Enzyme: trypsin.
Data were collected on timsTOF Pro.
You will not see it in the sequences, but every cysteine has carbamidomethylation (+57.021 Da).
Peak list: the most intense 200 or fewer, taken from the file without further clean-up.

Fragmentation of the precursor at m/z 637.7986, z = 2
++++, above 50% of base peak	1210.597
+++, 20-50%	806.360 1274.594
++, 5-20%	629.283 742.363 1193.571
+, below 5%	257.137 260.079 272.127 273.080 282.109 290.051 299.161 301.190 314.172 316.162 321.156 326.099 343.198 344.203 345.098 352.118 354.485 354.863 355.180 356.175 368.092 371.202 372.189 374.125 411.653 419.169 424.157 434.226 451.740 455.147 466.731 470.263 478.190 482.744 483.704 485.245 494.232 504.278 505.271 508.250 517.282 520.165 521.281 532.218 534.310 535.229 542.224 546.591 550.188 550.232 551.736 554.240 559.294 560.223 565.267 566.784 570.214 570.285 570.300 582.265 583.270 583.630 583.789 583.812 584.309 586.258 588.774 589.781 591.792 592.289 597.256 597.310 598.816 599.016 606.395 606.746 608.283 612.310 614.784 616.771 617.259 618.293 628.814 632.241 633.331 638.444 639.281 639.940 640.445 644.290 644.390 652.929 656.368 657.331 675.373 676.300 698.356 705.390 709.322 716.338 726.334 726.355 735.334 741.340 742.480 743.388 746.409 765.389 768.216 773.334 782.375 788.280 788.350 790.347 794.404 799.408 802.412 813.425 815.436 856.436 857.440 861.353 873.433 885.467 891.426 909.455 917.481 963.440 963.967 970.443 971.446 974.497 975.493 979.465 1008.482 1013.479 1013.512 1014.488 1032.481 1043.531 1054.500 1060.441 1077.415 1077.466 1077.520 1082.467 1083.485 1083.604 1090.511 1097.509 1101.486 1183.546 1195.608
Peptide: RM(+15.99)DGTVNFYR, probability 90%
Calculated monoisotopic mass: 1273.5874 Da
Mass error: -3.7 ppm
Share of listed intensity explained: 9%
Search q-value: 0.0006
Order not fixed by the main ion series: R1-M2, F8-R10
Fragment annotation:
- y3, 485.245
- y5, 698.356
- y6, 799.408
- y7, 856.436
- y8, 971.446
- b3, 419.169
- b6, 676.300
- b7, 790.347
- y2-NH3, 321.156
- y4-NH3, 582.265
- y6-NH3, 782.375
- b7-NH3, 773.334
- b9-H2O, 1082.467
- b9-NH3++, 542.224
- parent-NH3++, 629.283
- y4-NH3 iso1, 583.270
- y7 iso1, 857.440